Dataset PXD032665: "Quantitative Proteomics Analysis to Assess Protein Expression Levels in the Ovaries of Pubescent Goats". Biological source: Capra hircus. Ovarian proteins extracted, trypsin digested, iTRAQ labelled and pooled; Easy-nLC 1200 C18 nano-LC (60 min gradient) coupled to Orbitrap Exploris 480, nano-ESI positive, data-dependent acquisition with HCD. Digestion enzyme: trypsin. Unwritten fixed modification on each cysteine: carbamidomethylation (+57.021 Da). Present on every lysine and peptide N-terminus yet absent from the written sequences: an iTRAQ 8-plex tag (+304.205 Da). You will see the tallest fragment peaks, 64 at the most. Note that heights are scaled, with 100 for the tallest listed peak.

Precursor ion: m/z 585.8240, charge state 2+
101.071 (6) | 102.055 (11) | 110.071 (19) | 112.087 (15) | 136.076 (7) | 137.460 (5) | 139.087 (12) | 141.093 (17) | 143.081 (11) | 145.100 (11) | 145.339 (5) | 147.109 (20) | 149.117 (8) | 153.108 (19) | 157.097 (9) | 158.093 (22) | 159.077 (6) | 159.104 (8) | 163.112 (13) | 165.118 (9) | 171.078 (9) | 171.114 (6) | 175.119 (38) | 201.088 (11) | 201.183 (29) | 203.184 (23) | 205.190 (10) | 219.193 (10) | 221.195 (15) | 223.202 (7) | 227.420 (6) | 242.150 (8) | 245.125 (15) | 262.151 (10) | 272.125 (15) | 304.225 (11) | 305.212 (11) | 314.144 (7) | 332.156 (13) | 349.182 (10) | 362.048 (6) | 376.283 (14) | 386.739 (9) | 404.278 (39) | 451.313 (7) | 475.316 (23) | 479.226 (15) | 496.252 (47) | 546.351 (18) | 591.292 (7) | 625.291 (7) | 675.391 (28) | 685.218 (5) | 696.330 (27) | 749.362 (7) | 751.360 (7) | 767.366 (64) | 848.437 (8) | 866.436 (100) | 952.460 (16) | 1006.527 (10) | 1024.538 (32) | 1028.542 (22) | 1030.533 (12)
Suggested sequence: VAAEFSSR
Match probability: 99%
Error: -1.1 ppm
Share of listed intensity explained: 44%
Bond coverage: 7 of 7
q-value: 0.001
Matched peaks: 102.055 [immonium E], 112.087 [immonium R-NH3], 158.093 [y1-NH3], 175.119 [y1], 245.125 [y2-NH3], 262.151 [y2], 272.125 [internal AAE], 305.212 [whole tag], 332.156 [y3-NH3], 349.182 [y3], 376.283 [a1], 404.278 [b1], 475.316 [b2], 479.226 [y4-NH3], 496.252 [y4], 546.351 [b3], 625.291 [y5], 675.391 [b4], 696.330 [y6], 749.362 [y7-H2O], 767.366 [y7]